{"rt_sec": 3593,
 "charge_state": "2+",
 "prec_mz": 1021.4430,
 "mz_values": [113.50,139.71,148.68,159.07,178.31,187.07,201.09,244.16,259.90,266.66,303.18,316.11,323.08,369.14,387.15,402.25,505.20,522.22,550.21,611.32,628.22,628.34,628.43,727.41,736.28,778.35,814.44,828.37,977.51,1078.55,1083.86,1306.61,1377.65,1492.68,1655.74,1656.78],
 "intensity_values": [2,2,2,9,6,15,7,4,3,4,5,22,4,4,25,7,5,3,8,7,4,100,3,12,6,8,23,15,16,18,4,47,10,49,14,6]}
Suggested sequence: DAEAYDAC[Nethylmaleimide]TYSVPEVQR (confidence 0.99)
Error: -1.0 ppm
Intensity explained: 88%
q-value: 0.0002
Measured neutral mass: 2040.871 Da
Residues whose order the peaks leave open: D1-A2, P13-E14, Q16-R17
Ion assignments:
159.07  a2
187.07  b2
201.09  int(AE)
303.18  y2
316.11  b3
369.14  b4-H2O
387.15  b4
402.25  y3
550.21  b5
611.32  y5-NH3
628.34  y5
727.41  y6
736.28  b7
814.44  y7
828.37  y13++
977.51  y8
1078.55  y9
1306.61  y10
1377.65  y11
1492.68  y12
1655.74  y13

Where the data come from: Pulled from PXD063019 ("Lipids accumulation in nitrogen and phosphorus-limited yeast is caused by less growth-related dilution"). The study covers Yarrowia lipolytica and Rhodotorula toruloides. Sample details: strain: IFO0880; material: cells; method: label-free data-dependent acquisition, Orbitrap Fusion Lumos. Enzyme used for proteolysis: trypsin. MS/MS fragmentation: HCD.